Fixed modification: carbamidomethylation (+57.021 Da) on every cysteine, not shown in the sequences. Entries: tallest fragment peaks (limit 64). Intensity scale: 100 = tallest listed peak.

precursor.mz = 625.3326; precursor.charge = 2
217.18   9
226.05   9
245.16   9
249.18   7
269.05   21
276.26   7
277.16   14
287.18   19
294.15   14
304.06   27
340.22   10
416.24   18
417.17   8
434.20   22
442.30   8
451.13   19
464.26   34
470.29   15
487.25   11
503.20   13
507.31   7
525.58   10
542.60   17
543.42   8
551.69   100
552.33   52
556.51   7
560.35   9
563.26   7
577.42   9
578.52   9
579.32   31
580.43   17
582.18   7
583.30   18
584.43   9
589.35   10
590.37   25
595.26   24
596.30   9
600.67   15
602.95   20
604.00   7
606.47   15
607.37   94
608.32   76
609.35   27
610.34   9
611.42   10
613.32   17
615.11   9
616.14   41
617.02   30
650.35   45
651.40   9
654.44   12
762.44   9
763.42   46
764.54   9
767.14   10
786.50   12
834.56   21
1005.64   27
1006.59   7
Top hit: FPGNALAN(+0.98)GLFK - 98%
Mods: deamidation on N8
Precursor mass error: +0.3 ppm
Intensity explained: 41%
Protein: Uncharacterized protein (Tb03.27F10.650, Q57WW5)
Location: 58-69
Protein's organism: Trypanosoma brucei
Precursor neutral mass: 1248.651 Da
Interpreted peaks:
217.18   9 = a2
226.05   9 = n/a
245.16   9 = b2
249.18   7 = n/a
269.05   21 = n/a
276.26   7 = y2-H2O
277.16   14 = y2-NH3
287.18   19 = n/a
294.15   14 = y2
304.06   27 = n/a
340.22   10 = n/a
416.24   18 = b4
417.17   8 = n/a
434.20   22 = n/a
442.30   8 = n/a
451.13   19 = n/a
464.26   34 = y4
470.29   15 = b5-NH3
487.25   11 = b5
503.20   13 = n/a
507.31   7 = n/a
525.58   10 = n/a
542.60   17 = n/a
543.42   8 = n/a
551.69   100 = y11++
552.33   52 = n/a
556.51   7 = n/a
560.35   9 = n/a
563.26   7 = n/a
577.42   9 = n/a
578.52   9 = n/a
579.32   31 = y5
580.43   17 = n/a
582.18   7 = b6-H2O
583.30   18 = b6-NH3
584.43   9 = b6-NH3 M+1
589.35   10 = n/a
590.37   25 = n/a
595.26   24 = n/a
596.30   9 = n/a
600.67   15 = n/a
602.95   20 = n/a
604.00   7 = n/a
606.47   15 = n/a
607.37   94 = n/a
608.32   76 = n/a
609.35   27 = n/a
610.34   9 = n/a
611.42   10 = n/a
613.32   17 = n/a
615.11   9 = n/a
616.14   41 = p-H2O++
617.02   30 = n/a
650.35   45 = y6
651.40   9 = y6 M+1
654.44   12 = n/a
762.44   9 = n/a
763.42   46 = y7
764.54   9 = y7 M+1
767.14   10 = n/a
786.50   12 = b8
834.56   21 = y8
1005.64   27 = y10
1006.59   7 = y10 M+1

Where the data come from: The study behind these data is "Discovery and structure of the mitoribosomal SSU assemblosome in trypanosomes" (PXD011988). organism=Trypanosoma brucei brucei TREU927. Conditions of this sample: strain: TREU927; material: affinity-purified mitoribosomal small subunit assembly intermediate. Protein digestion was performed with trypsin. MS/MS acquired on LTQ Orbitrap Elite. The fragment scans are low resolution (about ±0.5 m/z).